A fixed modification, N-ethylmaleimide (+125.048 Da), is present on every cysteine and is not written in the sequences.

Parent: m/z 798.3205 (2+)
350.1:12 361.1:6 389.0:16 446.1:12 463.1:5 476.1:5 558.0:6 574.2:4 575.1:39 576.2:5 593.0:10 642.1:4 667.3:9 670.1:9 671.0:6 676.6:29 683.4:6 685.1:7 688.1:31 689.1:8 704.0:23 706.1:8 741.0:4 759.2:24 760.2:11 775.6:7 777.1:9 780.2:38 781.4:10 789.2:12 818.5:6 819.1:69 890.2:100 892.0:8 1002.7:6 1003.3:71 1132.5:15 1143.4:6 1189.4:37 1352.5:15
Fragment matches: 476.1 y3 +CTK; 704.0 y4 +C; 819.1 y5 +D; 890.2 y6 +A; 1003.3 y7 +L; 1132.5 y8 +E; 1189.4 y9 +G; 1352.5 y10 +Y; 676.6 y10++; 593.0 b5; 706.1 b6 +L; 777.1 b7 +A; 892.0 b8 +D; 389.0 b3-H2O; 446.1 b4-H2O; 575.1 b5-H2O; 688.1 b6-H2O; 759.2 b7-H2O; 789.2 parent-H2O++
Candidate sequences: {"ENYGELADCCTK": "very high, 99%"}
Formula: C66H98N16O26S2; Monoisotopic mass: 1594.6280 Da; Cleavages seen: 8 of 11; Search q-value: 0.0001; From protein: Albumin (Alb, P07724); Residues: 106-117; Taxon: Mus musculus; Order not fixed by the main ion series: E1-N2, C10-K12

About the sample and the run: Digested with trypsin. Run on Orbitrap Fusion Lumos, fragmented with CID. Fragment masses are of low resolution, good to about 0.5 m/z.